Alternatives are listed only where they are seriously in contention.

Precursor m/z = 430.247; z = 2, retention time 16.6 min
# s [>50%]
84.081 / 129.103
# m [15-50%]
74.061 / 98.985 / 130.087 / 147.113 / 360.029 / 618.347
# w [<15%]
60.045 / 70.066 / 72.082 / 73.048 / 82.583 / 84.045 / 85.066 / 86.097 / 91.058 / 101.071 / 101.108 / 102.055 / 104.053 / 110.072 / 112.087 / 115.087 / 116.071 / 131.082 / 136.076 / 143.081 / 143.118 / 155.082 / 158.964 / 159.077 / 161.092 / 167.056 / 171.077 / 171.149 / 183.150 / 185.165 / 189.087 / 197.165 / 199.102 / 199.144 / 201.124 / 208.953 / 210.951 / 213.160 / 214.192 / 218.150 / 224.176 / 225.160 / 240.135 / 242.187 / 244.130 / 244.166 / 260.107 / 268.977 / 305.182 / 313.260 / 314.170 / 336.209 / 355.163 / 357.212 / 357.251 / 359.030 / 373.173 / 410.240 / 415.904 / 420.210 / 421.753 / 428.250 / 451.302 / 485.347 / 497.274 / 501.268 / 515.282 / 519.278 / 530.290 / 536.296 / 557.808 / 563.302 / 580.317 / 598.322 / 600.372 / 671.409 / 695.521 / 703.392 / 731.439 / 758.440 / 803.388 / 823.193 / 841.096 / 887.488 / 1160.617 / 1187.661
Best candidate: TSADKLPK
How sure: 98%
Mods: none
Formula: C37H66N10O13
Matched intensity: 51%
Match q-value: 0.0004
Precursor neutral mass: 858.479 Da
Stretches of unproven order: none
Assigned peaks:
60.045,imm. S
70.066,imm. P
74.061,a1+
84.081,imm. K-NH3
86.097,imm. L/I
101.108,imm. K
129.103,y1-H2O+
130.087,y1-NH3+
147.113,y1+
161.092,a2+
171.077,b2-H2O+
189.087,b2+
244.166,y2+
336.209,y6++
357.212,DKL internal
357.251,y3+
428.250,ADKL internal
485.347,y4+
598.322,b6-H2O+
600.372,y5+
671.409,y6+
758.440,y7+
Probably co-isolated: KIVVDSAK, charge 2, m/z 430.27; its peaks: y2+ 218.150, b2+ 242.187, y3+ 305.182, y4+ 420.210, y5+ 519.278, y6+ 618.347

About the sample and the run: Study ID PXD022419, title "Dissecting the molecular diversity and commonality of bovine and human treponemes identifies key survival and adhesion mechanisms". Experimental condition: organism: Treponema phagedenis; material: cell pellet. The proteins were cleaved with trypsin. Measured on Q Exactive.